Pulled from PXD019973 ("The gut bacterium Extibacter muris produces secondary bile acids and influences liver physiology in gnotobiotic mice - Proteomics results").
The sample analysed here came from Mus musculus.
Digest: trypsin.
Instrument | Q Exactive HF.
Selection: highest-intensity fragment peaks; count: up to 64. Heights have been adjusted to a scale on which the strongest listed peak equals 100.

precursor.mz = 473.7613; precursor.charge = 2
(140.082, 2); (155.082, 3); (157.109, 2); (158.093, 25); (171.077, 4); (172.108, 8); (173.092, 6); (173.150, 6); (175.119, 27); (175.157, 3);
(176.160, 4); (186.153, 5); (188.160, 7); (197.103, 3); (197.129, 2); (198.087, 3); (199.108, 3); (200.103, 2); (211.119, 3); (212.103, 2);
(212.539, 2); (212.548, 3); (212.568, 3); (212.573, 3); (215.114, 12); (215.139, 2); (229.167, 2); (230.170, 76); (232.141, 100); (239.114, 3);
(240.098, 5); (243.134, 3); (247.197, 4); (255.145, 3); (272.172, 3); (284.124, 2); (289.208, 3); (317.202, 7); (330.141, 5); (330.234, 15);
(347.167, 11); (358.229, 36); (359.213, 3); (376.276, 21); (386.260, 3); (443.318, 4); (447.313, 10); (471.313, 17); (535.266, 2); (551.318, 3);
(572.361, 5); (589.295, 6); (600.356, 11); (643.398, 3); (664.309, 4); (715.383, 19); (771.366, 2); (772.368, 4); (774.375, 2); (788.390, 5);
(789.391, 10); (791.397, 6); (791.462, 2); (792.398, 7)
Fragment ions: 175.119 = y1 +R, 232.141 = y2 +G, 347.167 = y3 +D, 589.295 = y5 +EI, 358.229 = b2 +[TMT6plex]-GA, 600.356 = b4 +EI, 715.383 = b5 +D, 157.109 = y1-18, 158.093 = y1-17, 215.114 = y2-17, 330.141 = y3-17, 330.234 = a2, 572.361 = a4, 215.139 = int. EI-28, 243.134 = int. EI, 230.170 = whole tag
Ranking:
1) [TMT6plex]-GAEIDGR - 0.75
2) [TMT6plex]-GAIEDGR - 0.05
The peaks leave doubt about the order of one residue pair.